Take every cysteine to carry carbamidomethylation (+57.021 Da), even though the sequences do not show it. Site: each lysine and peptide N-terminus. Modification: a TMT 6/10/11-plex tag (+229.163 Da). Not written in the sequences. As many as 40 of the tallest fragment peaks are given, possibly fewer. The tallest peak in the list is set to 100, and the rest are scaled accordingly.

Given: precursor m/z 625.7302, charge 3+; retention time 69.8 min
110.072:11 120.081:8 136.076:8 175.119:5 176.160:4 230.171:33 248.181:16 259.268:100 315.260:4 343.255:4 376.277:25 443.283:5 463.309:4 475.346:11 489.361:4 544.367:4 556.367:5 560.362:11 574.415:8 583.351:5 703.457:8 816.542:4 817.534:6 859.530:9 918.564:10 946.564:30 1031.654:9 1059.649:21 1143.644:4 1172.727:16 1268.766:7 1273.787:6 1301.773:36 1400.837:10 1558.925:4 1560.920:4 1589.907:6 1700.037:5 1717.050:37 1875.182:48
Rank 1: TKEELLEVVK
Certainty: near certain
Modifications: only the fixed ones
Elemental formula: C77[13C]12H154N15[15N]3O24
Theoretical neutral mass: 1874.1697 Da
Matched intensity: 50%
Bond coverage: 6 of 9
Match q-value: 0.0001
Protein match: Alanine racemase 2 (alr2, P94494)
Position in protein: 144-153
Taxon: Bacillus subtilis
What each peak is: {"tag ion": 230.171, "y1": 376.277, "y2": 475.346, "y3": 574.415, "y4": 703.457, "y5": 816.542, "a4": 918.564, "b4": 946.564, "a5": 1031.654, "b5": 1059.649, "b6": 1172.727, "a7": 1273.787, "b7": 1301.773, "b8": 1400.837, "precursor": 1875.182}

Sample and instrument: Sample: Bacillus subtilis PY79. Recorded for this sample: strain: PY79; material: mature spores; extract: high pH reversed-phase peptide fraction; fraction: 5. Proteolysis was carried out with trypsin. Measured on Orbitrap Fusion.